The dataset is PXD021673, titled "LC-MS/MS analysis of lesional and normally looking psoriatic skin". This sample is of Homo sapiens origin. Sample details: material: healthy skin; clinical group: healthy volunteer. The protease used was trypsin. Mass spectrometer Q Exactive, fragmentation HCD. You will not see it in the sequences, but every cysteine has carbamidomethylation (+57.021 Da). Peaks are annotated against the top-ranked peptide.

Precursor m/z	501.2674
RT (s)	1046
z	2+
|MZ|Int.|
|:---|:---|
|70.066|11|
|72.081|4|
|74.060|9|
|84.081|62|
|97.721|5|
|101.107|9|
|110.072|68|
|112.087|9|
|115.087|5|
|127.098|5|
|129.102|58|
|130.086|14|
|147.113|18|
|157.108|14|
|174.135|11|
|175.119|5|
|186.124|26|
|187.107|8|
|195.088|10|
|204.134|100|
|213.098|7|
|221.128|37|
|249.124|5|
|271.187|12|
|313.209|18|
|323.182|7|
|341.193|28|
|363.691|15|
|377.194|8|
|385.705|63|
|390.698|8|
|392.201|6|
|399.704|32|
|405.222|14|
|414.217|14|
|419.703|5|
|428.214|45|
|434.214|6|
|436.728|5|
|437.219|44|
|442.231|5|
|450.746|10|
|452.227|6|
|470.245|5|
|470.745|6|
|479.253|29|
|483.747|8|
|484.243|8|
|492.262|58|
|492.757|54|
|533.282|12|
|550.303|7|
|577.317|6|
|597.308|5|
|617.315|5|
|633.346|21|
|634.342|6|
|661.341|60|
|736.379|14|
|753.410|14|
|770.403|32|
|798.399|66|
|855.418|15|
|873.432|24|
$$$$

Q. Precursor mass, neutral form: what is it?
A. 1000.520 Da, obtained as 2 × (m/z − 1.00728).

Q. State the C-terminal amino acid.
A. K, that is, lysine.

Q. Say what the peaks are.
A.
y1: 147.113
y2: 204.134
y3: 341.193
y5: 597.308
y6: 753.410
y7^2: 450.746
b2: 249.124
b3: 405.222
b4: 533.282
b5: 661.341
b6: 798.399
b6^2: 399.704
b7: 855.418
b7^2: 428.214
y1-H2O: 129.102
y1-NH3: 130.086
y2-H2O: 186.124
y2-NH3: 187.107
y3-H2O: 323.182
y4-NH3: 452.227
y6-NH3: 736.379
y7-NH3^2: 442.231
b6-H2O^2: 390.698
b7-NH3^2: 419.703
a1: 74.060
a2: 221.128
a5: 633.346
a6: 770.403
prec-H2O^2: 492.262
prec-NH3^2: 492.757
int. HG: 195.088
K-NH3 immonium: 84.081
K immonium: 101.107
H immonium: 110.072
R-NH3 immonium: 112.087

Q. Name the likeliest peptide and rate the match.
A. TFRQQHGK 99%

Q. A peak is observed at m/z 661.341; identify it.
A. m/z 661.341 is assigned as b5, that is, the first 5 residues (TFRQQ), charge 1+.

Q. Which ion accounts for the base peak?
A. Assignment for m/z 204.134: y2, i.e. the last 2 residues (GK), charge 1+.

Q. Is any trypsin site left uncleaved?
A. Yes, 1: after R3.